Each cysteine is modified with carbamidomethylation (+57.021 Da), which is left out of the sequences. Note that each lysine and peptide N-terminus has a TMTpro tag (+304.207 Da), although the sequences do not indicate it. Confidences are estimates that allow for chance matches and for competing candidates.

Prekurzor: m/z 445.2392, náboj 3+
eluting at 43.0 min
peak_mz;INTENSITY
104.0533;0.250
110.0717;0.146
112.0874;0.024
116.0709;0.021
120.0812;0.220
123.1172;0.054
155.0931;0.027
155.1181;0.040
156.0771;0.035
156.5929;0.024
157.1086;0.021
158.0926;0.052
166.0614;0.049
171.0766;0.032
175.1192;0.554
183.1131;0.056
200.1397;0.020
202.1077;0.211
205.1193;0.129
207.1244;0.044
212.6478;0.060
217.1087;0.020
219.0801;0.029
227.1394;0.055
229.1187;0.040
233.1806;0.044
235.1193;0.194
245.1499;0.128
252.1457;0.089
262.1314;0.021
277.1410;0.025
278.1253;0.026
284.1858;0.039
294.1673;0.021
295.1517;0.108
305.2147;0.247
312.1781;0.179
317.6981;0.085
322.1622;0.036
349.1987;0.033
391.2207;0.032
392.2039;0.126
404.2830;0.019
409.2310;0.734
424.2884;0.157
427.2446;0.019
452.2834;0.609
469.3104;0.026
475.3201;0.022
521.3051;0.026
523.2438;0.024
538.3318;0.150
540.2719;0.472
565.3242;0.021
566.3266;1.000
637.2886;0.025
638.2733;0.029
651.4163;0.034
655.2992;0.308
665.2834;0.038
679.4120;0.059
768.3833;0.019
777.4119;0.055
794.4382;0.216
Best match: FNIDMPHR
Probability: 0.99
Modified residues: only the fixed ones
Elemental formula: C53[13C]7H93N15[15N]2O15S
Monoisotopic mass: 1332.6933 Da
Precursor mass error: +1.8 ppm
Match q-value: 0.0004
Neutral mass: 1332.696 Da
Order not fixed by the main ion series: none
Labelled peaks:
- 104.05: immonium M
- 110.07: immonium H
- 112.09: immonium R-NH3
- 120.08: immonium F
- 156.59: y2++
- 157.11: y1-H2O
- 158.09: y1-NH3
- 175.12: y1
- 205.12: y3++
- 207.12: internal PH-CO
- 229.12: internal ID
- 235.12: internal PH
- 294.17: y2-H2O
- 295.15: y2-NH3
- 305.21: cleaved tag
- 312.18: y2
- 391.22: y3-H2O
- 392.20: y3-NH3
- 409.23: y3
- 424.29: a1
- 452.28: b1
- 523.24: y4-NH3
- 538.33: a2
- 540.27: y4
- 566.33: b2
- 637.29: y5-H2O
- 638.27: y5-NH3
- 651.42: a3
- 655.30: y5
- 679.41: b3
- 768.38: y6
- 777.41: b4-NH3
- 794.44: b4

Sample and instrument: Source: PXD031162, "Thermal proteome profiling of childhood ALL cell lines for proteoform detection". The sample derives from Homo sapiens. Sample conditions: material: cells; health: childhood B cell precursor acute lymphoblastic leukemia; extract: soluble protein after heat treatment; fraction: 55. Digestion enzyme: trypsin. The mass spectrometer used was Q Exactive HF, with HCD as the fragmentation method.